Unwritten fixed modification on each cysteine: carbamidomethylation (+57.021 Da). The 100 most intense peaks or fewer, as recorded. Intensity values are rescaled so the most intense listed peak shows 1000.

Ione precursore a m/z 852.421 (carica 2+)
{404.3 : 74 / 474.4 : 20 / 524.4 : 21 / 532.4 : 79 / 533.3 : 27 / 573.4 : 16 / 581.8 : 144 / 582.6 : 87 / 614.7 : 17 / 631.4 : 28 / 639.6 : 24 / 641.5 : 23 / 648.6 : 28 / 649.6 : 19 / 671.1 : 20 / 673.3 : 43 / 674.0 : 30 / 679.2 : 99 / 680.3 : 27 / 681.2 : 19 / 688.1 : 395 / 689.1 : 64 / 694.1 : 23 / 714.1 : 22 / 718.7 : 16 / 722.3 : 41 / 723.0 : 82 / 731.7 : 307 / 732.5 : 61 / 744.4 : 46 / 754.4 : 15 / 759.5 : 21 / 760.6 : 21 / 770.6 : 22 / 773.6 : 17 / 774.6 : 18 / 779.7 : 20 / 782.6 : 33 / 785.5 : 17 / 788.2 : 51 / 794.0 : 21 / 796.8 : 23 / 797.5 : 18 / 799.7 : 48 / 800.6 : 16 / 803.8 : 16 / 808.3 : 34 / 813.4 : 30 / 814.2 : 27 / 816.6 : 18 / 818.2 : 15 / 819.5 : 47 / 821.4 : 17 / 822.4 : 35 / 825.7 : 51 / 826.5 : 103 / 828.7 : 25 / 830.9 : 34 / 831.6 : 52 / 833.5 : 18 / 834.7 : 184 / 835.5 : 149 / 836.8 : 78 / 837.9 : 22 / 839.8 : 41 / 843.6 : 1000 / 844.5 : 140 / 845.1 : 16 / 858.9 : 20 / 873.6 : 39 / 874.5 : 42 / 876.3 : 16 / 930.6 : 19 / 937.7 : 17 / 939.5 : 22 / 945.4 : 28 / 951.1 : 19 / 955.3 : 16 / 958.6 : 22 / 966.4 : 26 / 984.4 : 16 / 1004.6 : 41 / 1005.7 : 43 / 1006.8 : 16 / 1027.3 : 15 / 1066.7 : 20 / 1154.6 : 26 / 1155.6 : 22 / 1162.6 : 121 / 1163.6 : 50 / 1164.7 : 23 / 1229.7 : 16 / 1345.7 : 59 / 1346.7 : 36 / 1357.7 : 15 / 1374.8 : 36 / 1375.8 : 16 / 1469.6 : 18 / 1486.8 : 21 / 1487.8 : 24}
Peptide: ELSPDGTMNQVKGEAK
Certainty: near certain, 99%
Modified residues: none
Chemical formula: C70H118N20O27S
Calculated mass: 1702.8196 Da
Explained intensity: 47%
Bond coverage: 10 of 15
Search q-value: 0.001
Protein match: Apolipoprotein D (Apod, P51910)
Species: Mus musculus
Precursor neutral mass: 1702.827 Da
Peak identities: 843.6: parent-18^2+; 688.1: y(13)^2+; 731.7: y(14)^2+; 581.8: y(11)^2+; 1162.6: y(11); 532.4: y(5); 404.3: y(4); 1163.6: y(11) 13C; 1004.6: y(9); 873.6: y(8); 1374.8: y(13); 813.4: b(8)-18; 945.4: b(9); 631.4: y(6); 533.3: y(5) 13C; 1154.6: b(11)-18; 524.4: b(5)-18; 759.5: y(7); 1486.8: b(14); 1375.8: y(13) 13C

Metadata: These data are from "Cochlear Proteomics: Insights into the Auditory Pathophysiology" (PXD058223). Sample from Mus musculus. Cochlear proteomes of adult mice with normal hearing and with noise-induced hearing loss (after 130 dB SPL white noise) were compared, with neonatal mice as a third group. The aim was to find proteins and pathways linked to hearing loss and regeneration. Protease used: trypsin. Fragmentation: CID; instrument: LTQ Orbitrap Velos. Expect fragment mass errors of up to 0.5 m/z.